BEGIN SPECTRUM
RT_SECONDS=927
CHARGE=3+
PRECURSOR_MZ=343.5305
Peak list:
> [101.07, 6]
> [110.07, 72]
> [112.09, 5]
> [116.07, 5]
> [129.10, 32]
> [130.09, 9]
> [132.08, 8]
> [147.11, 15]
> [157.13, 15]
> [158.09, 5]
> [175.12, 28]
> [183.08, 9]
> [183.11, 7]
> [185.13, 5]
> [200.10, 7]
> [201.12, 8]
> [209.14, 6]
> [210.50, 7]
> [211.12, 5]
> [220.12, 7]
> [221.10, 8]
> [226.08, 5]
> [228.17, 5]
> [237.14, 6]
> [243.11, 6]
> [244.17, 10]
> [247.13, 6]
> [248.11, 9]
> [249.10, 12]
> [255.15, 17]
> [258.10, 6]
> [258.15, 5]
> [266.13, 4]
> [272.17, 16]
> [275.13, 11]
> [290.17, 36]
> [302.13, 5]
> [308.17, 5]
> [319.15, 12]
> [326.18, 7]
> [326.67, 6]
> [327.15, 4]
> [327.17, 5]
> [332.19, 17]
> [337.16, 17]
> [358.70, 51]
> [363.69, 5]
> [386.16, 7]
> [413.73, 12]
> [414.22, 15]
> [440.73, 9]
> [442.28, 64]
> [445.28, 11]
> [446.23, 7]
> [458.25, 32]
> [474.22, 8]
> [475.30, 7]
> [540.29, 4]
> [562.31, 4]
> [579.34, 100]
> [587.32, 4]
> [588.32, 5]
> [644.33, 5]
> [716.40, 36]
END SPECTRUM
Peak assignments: 175.12 y1 +R; 272.17 y2 +P; 442.28 y4 +VA; 579.34 y5 +H; 290.17 y5^2; 716.40 y6 +H; 358.70 y6^2; 458.25 y8^2 +AQ; 185.13 b2 +IA; 158.09 y1-NH3; 255.15 y2-NH3; 326.18 y3-NH3; 562.31 y5-NH3; 414.22 y7-NH3^2; 157.13 a2; 200.10 internal AQ; 209.14 internal HV-CO; 237.14 internal HV; 247.13 internal HH-CO; 266.13 internal QH; 275.13 internal HH; 308.17 internal HVA; 337.16 internal AQH; 474.22 internal AQHH; 101.07 Imm-Q; 110.07 Imm-H; 112.09 Imm-R-NH3
Best hit: IAQHHVAPR
Estimated probability: 0.99
Next best: none
Modified residues: none | Monoisotopic mass: 1027.5675 Da | Protein match: F-box only protein 50 (NCCRP1, Q6ZVX7) | Residues: 209-217 | Precursor neutral mass: 1027.570 Da | Residues the ladder does not order: V6-A7

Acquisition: The sample under study is from Homo sapiens. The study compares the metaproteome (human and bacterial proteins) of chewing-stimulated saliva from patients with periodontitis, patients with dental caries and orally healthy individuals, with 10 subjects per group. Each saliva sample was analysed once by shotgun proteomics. MS/MS fragmentation: HCD.